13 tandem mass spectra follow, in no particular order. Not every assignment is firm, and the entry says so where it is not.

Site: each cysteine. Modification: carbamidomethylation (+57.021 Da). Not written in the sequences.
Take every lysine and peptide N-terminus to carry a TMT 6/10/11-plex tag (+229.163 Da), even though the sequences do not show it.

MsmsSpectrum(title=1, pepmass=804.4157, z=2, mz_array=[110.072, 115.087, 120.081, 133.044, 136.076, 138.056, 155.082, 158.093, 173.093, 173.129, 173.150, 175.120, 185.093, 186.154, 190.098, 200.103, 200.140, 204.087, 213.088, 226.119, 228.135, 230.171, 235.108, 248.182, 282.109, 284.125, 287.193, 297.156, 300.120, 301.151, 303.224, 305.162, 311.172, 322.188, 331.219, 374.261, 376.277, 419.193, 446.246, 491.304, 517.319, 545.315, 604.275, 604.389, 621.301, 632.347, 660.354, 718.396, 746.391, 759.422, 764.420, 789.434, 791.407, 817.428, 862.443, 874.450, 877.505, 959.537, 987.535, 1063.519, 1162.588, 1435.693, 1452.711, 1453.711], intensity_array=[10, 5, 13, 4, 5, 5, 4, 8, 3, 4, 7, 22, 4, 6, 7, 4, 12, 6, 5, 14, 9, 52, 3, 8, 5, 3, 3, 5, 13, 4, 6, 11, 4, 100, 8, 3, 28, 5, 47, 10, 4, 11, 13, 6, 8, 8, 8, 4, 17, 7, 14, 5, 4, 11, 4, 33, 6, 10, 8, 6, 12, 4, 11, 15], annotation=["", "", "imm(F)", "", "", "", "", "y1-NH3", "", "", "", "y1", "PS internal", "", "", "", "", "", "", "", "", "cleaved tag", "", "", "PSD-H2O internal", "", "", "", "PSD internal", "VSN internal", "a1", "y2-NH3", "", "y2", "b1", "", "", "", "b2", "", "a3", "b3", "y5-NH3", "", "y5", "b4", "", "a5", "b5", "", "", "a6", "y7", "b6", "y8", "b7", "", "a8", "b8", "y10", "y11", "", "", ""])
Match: TN[Deamidated]VSNAGLPSDFR
Match confidence: 0.99
Calculated monoisotopic mass: 1606.8154 Da
Share of listed intensity explained: 64%

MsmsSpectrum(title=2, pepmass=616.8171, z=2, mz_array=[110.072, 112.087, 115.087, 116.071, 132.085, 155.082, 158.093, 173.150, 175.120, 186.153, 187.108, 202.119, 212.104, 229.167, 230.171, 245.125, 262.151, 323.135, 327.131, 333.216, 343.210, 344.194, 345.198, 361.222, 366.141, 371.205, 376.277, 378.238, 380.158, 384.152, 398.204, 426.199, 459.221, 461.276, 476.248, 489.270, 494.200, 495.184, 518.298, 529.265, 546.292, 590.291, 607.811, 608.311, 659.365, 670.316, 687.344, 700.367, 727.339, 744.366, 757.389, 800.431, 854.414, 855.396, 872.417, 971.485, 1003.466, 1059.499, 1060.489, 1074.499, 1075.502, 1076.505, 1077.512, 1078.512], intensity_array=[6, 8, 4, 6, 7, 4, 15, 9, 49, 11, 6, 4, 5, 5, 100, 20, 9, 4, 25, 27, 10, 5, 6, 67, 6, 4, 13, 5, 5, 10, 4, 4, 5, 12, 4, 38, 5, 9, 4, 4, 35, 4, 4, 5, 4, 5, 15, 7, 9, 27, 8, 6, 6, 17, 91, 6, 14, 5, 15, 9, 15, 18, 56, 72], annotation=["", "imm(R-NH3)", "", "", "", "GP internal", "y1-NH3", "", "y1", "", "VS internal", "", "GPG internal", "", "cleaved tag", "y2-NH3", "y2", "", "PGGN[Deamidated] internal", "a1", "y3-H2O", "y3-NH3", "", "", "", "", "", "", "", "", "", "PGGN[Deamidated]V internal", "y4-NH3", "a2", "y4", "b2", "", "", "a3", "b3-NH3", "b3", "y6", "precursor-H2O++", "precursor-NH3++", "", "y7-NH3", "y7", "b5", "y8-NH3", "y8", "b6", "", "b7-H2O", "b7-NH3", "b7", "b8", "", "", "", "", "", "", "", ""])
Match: MQGPGGN[Deamidated]VSR
Match confidence: 0.99
Calculated monoisotopic mass: 1231.6182 Da
Share of listed intensity explained: 60%

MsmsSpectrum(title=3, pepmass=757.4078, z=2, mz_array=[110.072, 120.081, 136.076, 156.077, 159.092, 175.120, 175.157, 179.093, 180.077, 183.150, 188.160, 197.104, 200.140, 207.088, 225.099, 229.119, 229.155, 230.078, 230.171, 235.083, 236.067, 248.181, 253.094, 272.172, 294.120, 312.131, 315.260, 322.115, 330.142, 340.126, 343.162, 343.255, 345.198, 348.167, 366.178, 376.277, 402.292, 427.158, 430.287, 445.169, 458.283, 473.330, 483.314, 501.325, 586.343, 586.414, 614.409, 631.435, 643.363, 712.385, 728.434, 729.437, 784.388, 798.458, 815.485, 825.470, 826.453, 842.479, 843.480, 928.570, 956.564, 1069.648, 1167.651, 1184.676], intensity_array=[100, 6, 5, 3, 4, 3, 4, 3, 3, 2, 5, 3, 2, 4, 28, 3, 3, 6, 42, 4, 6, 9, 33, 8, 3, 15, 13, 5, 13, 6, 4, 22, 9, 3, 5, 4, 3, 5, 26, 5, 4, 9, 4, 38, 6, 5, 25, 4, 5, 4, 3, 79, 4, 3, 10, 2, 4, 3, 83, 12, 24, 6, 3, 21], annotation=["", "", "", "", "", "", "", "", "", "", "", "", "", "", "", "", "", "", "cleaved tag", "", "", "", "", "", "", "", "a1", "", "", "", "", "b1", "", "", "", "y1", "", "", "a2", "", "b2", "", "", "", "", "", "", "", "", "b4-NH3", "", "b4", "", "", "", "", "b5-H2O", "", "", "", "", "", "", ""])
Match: LN[Deamidated]RDDLT[Phospho]K
Match confidence: 0.85
Not ruled out: LNRDDLT[Phospho]K at M+1 - 0.10
A deamidated peptide is hard to tell from a heavier isotope of the unmodified one.
Calculated monoisotopic mass: 1512.7955 Da
Share of listed intensity explained: 25%

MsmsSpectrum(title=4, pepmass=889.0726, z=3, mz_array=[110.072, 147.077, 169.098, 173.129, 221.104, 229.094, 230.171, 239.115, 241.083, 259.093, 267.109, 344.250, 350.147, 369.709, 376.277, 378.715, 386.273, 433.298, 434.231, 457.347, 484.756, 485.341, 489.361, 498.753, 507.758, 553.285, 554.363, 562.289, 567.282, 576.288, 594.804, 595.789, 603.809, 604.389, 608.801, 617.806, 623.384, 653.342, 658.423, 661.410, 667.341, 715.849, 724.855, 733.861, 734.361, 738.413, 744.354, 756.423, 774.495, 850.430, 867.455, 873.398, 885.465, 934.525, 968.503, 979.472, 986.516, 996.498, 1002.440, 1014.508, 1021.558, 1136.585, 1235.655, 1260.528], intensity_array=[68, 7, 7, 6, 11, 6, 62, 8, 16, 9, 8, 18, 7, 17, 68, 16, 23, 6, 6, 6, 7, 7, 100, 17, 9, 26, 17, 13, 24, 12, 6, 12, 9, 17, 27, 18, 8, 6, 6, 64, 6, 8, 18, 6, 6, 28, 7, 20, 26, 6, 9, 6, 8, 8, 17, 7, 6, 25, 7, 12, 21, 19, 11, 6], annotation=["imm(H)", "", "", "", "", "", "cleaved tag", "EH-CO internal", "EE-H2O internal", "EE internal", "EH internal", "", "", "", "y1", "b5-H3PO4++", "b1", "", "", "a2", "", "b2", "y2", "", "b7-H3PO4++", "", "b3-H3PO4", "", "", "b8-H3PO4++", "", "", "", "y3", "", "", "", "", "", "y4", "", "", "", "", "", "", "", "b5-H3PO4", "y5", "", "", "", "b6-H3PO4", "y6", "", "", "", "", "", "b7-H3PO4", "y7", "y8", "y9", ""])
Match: RVS[Phospho]SDEEHT[Phospho]VDSCIGDIK
Match confidence: 0.50
Not ruled out: RVSS[Phospho]DEEHT[Phospho]VDSCIGDIK - 0.45
Same sequence; the site is what is uncertain.

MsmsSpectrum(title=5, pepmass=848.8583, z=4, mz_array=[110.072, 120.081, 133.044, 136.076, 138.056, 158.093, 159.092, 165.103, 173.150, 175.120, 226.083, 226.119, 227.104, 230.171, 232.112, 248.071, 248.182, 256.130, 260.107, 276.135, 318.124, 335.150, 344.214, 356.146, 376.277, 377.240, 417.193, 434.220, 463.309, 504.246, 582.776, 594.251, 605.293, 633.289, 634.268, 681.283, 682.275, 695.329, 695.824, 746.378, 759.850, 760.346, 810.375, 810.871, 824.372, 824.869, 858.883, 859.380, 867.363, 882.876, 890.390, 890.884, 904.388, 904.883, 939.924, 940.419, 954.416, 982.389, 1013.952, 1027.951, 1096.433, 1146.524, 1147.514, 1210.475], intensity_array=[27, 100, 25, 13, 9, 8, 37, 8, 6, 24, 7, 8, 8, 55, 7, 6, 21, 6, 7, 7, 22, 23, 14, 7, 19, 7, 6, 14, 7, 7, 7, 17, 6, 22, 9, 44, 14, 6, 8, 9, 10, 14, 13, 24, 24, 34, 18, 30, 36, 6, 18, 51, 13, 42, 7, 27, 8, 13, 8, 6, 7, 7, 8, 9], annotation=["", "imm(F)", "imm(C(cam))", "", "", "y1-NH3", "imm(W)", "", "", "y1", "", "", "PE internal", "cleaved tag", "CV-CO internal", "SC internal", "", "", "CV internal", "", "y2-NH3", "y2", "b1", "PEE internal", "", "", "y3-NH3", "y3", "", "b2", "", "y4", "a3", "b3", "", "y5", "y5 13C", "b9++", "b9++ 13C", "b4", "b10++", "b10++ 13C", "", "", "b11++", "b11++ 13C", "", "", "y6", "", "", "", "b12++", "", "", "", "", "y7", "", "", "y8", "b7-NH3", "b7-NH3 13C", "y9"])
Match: NCEITCRPEEECVFQ[Deamidated]NNN[Deamidated]WSCVCR
Match confidence: 0.70
Not ruled out: NCEITCRPEEECVFQN[Deamidated]NN[Deamidated]WSCVCR - 0.15
Same sequence; the site is what is uncertain.

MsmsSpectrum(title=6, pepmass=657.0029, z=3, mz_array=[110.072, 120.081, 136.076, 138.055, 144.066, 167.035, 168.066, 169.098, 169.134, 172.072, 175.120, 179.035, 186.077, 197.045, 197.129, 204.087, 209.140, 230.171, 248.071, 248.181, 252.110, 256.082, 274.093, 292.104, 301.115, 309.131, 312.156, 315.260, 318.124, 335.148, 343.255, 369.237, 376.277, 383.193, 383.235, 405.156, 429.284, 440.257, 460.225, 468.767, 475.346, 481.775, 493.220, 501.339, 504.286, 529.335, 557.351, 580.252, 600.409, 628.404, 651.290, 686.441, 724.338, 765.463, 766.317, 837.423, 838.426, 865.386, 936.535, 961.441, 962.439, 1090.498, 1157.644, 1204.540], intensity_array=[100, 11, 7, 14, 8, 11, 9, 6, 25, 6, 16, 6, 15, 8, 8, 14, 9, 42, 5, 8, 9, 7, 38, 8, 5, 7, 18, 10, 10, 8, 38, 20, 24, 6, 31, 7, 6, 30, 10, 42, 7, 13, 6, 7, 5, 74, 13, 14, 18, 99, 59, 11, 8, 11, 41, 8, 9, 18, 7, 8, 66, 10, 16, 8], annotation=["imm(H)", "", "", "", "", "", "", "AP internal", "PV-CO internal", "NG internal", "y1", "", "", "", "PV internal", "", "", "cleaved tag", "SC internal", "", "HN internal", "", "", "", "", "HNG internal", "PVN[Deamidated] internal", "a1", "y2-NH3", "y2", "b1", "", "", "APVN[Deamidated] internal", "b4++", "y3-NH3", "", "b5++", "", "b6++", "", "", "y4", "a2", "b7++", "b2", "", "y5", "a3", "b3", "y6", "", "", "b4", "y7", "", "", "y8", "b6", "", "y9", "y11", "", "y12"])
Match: LWVHNGAPVN[Deamidated]ASASCR
Match confidence: 0.99
Calculated monoisotopic mass: 1967.9839 Da
Share of listed intensity explained: 72%

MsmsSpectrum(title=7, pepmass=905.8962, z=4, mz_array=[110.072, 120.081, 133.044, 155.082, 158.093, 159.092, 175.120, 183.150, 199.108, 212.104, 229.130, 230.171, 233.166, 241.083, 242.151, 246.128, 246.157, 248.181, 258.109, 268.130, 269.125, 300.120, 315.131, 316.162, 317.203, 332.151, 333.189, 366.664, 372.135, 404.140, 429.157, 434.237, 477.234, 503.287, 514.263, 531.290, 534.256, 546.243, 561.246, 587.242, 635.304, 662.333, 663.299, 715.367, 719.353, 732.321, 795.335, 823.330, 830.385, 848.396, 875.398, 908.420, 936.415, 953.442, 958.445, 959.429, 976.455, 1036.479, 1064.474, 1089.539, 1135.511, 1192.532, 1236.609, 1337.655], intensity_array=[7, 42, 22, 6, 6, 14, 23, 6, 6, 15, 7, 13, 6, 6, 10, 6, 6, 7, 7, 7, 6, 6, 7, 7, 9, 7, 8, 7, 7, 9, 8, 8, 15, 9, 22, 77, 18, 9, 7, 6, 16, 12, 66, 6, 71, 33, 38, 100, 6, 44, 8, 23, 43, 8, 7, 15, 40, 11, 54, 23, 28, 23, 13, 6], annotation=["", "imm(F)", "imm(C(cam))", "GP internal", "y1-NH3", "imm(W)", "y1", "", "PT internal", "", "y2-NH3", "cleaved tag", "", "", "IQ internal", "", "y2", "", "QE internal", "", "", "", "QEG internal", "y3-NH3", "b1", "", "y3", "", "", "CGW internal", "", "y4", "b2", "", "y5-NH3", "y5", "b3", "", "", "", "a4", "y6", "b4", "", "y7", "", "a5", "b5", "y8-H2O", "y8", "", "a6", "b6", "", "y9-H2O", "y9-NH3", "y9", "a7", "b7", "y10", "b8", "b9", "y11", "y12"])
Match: SCGECIQAGPN[Deamidated]CGWCTNTTFLQEGMPTSAR
Match confidence: 0.55
Not ruled out: SCGECIQAGPNCGWCTN[Deamidated]TTFLQEGMPTSAR - 0.45
Same sequence; the site is what is uncertain.

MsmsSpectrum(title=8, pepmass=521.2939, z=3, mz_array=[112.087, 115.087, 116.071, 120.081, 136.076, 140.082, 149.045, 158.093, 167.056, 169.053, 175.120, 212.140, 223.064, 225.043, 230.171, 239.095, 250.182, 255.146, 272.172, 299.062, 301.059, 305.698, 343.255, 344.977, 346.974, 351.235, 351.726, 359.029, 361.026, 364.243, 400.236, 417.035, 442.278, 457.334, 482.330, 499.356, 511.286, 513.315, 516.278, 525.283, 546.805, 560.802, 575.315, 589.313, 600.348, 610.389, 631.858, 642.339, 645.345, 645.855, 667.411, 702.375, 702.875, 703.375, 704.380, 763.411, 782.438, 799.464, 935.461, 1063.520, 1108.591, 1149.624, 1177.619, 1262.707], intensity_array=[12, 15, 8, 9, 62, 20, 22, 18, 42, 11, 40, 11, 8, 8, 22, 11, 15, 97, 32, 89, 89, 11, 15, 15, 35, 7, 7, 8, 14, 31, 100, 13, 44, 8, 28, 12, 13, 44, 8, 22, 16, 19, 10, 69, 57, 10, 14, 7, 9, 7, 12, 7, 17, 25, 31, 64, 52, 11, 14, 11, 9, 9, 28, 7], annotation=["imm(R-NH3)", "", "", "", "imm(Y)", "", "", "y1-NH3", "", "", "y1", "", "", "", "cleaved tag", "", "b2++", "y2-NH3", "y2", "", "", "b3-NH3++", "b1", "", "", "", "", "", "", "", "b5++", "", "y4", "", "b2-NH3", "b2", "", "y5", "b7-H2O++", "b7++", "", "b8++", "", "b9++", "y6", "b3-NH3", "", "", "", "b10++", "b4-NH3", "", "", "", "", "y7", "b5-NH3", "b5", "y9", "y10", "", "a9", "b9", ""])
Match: IRQGN[Deamidated]YSAGLPR
Match confidence: 0.98
Calculated monoisotopic mass: 1560.8575 Da
Share of listed intensity explained: 59%

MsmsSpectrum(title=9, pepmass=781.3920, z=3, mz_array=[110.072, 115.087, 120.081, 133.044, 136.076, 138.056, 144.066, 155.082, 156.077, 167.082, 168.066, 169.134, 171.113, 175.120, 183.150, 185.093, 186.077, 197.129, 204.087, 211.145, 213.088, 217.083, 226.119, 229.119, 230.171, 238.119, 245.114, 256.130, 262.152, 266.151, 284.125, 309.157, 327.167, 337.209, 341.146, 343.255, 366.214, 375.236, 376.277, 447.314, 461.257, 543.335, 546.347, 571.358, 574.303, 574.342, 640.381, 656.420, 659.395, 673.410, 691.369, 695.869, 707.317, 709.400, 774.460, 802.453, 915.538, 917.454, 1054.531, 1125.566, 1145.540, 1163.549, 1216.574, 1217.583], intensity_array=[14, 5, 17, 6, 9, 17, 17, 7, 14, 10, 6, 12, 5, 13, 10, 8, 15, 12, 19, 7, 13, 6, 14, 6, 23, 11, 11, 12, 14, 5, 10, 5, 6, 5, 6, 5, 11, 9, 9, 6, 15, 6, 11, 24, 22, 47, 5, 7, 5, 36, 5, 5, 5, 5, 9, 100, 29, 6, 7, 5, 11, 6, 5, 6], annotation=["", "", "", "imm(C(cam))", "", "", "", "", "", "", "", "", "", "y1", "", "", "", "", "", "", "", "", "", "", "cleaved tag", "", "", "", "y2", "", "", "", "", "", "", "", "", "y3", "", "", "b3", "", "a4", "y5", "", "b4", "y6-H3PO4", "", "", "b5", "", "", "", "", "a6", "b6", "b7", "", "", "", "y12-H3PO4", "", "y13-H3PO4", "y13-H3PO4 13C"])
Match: SGSIVELLAGGGSSCS[Phospho]PVLSR
Match confidence: 0.90
Calculated monoisotopic mass: 2341.1552 Da
Share of listed intensity explained: 46%

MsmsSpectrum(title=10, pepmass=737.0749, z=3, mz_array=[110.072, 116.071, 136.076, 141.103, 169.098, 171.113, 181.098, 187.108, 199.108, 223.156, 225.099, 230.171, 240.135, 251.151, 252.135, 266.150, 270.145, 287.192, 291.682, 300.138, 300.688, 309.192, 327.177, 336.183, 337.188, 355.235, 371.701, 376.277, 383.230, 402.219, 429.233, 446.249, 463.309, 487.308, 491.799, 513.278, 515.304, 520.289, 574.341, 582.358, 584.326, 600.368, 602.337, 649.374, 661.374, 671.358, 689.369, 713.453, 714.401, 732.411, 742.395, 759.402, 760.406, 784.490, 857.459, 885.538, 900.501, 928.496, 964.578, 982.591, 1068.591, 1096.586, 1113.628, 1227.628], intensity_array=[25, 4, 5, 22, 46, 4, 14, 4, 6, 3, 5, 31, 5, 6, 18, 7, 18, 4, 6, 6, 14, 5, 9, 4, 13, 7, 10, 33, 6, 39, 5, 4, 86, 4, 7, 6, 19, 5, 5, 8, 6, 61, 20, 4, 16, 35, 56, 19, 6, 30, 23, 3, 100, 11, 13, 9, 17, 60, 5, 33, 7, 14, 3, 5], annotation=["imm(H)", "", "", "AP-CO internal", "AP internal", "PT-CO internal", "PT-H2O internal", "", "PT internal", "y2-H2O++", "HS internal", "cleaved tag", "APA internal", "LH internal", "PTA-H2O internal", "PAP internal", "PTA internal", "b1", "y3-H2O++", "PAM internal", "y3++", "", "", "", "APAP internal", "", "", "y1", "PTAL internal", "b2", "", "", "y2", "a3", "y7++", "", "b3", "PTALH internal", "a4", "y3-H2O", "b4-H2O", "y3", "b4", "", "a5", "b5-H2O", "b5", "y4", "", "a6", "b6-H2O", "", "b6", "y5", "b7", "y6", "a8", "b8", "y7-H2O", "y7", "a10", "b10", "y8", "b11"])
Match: GN[Deamidated]LSSAPAPAMPTALHSK
Match confidence: 0.99
Calculated monoisotopic mass: 2208.1978 Da
Share of listed intensity explained: 93%

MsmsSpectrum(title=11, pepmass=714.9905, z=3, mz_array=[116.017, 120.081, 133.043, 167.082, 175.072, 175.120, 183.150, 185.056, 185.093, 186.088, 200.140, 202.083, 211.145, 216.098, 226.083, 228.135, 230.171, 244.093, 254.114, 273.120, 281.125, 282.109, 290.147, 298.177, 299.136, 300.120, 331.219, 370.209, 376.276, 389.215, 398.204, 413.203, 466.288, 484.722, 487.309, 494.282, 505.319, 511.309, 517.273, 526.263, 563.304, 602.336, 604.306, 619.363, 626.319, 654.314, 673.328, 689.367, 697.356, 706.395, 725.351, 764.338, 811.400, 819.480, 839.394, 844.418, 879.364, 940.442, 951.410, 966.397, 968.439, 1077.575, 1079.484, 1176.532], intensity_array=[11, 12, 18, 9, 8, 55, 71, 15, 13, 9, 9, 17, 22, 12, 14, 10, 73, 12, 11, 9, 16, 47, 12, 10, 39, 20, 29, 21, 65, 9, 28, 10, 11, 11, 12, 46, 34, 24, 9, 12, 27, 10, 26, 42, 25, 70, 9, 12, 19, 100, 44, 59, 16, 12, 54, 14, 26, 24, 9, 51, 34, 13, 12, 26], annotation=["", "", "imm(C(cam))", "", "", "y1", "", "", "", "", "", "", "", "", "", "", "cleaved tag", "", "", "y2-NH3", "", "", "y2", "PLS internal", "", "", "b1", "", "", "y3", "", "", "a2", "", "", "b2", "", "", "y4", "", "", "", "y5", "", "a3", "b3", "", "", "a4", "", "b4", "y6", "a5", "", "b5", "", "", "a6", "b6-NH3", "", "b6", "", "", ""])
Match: TYCANEPLSNCSQVN[Deamidated]R
Match confidence: 0.90
Calculated monoisotopic mass: 2141.9673 Da
Share of listed intensity explained: 41%

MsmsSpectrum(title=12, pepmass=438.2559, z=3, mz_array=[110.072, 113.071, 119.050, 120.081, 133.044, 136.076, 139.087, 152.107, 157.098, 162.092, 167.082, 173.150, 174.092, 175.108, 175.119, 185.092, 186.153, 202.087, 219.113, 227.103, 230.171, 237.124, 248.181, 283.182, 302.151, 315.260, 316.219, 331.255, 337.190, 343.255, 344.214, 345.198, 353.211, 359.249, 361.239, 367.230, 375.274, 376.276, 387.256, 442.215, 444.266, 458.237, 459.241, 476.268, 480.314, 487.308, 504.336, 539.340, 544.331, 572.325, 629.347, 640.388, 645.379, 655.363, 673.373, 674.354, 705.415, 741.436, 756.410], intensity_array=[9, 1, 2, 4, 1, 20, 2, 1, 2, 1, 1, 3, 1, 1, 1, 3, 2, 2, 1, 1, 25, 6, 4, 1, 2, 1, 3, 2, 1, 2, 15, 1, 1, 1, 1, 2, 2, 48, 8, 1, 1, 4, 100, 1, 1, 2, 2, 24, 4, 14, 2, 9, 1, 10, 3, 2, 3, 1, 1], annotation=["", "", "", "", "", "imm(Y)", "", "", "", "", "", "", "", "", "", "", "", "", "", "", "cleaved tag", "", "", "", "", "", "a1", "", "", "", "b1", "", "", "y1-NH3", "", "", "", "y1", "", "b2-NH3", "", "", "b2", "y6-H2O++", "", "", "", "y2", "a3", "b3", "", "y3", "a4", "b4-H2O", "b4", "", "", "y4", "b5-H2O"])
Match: NN[Deamidated]ITTYK
Match confidence: 0.80
Not ruled out: NN[Deamidated]LTTYK - 0.15
Leucine and isoleucine cannot be told apart here.

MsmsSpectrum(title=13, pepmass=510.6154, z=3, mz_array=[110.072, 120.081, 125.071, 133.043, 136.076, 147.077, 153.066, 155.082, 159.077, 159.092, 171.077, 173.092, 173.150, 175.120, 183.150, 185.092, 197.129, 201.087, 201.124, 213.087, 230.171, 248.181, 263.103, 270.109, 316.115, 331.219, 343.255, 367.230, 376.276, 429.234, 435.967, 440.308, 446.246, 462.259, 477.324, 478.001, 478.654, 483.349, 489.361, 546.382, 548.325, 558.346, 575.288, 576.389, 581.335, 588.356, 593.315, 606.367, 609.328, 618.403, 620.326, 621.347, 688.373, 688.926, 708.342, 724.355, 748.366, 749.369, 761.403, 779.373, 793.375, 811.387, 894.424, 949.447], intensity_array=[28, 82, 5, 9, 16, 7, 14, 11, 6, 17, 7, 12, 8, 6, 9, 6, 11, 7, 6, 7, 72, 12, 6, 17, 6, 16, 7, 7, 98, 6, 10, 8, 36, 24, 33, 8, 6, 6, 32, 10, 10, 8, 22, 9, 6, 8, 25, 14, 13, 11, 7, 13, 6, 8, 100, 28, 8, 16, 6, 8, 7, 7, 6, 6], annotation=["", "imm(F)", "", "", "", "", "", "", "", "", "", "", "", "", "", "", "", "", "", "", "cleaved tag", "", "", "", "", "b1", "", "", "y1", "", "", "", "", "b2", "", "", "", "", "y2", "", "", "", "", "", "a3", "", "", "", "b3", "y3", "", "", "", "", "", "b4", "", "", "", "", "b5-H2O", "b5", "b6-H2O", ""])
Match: TMFN[Deamidated]STEIK
Match confidence: 0.99
Calculated monoisotopic mass: 1528.8213 Da
Share of listed intensity explained: 39%

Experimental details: The analysed material came from Mus musculus.